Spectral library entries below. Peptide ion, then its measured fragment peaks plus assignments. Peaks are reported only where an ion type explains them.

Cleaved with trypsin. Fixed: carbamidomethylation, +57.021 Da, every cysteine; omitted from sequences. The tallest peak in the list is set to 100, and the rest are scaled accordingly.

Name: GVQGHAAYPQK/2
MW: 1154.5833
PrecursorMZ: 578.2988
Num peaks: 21
84.0448 6 imm. Q-17
84.0807 20 imm. K-17
101.0710 39 imm. Q
110.0714 8 imm. H
129.1020 100 a2
130.0861 18 y1-17
147.1127 32 y1
157.0972 14 b2
226.1187 38 internal PQ
257.1620 8 a3
285.1551 7 b3
355.1952 7 y3-17
372.2235 66 y3
407.7145 16 y7^2+
491.7425 21 y9-17^2+
535.2858 9 y4
550.2715 10 b6
621.3087 25 b7
677.3605 8 y6
784.3744 44 b8
871.4432 10 y8
Reliability: 0.99